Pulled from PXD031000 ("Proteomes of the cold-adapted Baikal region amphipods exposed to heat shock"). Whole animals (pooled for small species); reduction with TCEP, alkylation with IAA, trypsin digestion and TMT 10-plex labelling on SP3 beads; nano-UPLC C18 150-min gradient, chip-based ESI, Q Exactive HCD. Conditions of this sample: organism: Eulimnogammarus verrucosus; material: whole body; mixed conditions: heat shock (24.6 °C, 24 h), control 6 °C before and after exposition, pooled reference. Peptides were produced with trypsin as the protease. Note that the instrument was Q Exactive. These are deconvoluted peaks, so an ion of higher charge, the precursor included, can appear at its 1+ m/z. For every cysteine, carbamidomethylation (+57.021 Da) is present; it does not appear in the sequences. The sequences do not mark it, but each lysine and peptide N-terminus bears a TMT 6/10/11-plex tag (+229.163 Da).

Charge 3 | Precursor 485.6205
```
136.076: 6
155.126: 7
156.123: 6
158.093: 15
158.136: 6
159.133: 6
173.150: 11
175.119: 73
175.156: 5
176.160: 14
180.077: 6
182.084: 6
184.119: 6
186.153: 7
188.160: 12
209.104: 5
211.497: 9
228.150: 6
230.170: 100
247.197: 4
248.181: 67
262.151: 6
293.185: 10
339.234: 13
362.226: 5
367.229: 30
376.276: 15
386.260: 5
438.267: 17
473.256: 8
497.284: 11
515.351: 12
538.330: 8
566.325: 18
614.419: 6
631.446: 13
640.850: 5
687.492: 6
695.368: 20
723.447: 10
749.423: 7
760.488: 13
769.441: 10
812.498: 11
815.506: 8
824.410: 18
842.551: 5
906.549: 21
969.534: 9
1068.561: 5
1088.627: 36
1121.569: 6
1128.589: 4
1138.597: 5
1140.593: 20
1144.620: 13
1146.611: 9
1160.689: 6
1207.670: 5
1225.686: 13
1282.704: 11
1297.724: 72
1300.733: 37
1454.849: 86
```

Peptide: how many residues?
8 residues in total.

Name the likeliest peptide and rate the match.
HAQEEVKR
Estimated probability: 99%

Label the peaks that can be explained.
230.170 is intact tag | 1454.849 is prec | 175.119 is y1 | 1088.627 is y7 | 367.229 is b1 | 695.368 is b4 | 824.410 is b5 | 566.325 is b3 | 438.267 is b2 | 158.093 is y1-NH3 | 631.446 is y3 | 339.234 is a1 | 760.488 is y4 | 515.351 is y2-NH3 | 538.330 is a3 | 184.119 is b1^2 | 614.419 is y3-NH3

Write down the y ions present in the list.
y1, y3, y4 and y7.

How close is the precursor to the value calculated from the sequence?
A theoretical m/z of 485.6208 puts the error at -0.7 ppm.